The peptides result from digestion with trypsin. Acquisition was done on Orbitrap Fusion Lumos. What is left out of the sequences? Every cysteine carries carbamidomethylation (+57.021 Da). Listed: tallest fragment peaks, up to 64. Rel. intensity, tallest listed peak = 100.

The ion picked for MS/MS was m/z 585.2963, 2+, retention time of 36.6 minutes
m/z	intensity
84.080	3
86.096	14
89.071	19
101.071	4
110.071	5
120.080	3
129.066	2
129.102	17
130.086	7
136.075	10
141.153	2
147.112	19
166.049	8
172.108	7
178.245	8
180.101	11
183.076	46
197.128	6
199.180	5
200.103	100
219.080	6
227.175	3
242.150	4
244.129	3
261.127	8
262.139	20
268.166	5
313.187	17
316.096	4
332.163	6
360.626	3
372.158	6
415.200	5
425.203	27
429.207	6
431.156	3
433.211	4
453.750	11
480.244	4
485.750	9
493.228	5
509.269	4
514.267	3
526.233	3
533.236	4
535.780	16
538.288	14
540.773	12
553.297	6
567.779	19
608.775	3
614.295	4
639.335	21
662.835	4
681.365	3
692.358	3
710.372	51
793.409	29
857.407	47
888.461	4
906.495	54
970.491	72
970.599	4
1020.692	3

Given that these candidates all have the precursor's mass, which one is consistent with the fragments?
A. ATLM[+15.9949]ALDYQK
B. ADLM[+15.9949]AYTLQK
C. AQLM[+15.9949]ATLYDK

The answer is C, AQLM[+15.9949]ATLYDK.

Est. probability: 99%
What each peak is: [(147.112, "y1"), (262.139, "y2"), (425.203, "y3"), (538.288, "y4"), (639.335, "y5"), (710.372, "y6"), (857.407, "y7"), (429.207, "y7(2+)"), (970.491, "y8"), (485.750, "y8(2+)"), (200.103, "b2"), (313.187, "b3"), (129.102, "y1-H2O"), (130.086, "y1-NH3"), (244.129, "y2-H2O"), (692.358, "y6-H2O"), (793.409, "y7-CH4SO"), (906.495, "y8-CH4SO"), (453.750, "y8-CH4SO(2+)"), (540.773, "y9-H2O(2+)"), (183.076, "b2-NH3"), (614.295, "b6-H2O"), (172.108, "a2"), (553.297, "precursor-CH4SO(2+)"), (219.080, "M[+15.9949]A internal"), (242.150, "QL internal"), (261.127, "LM[+15.9949] internal"), (332.163, "LM[+15.9949]A internal"), (433.211, "LM[+15.9949]AT internal"), (493.228, "TLYD internal"), (84.080, "Imm-K-NH3"), (86.096, "Imm-L/I"), (101.071, "Imm-Q"), (136.075, "Imm-Y")]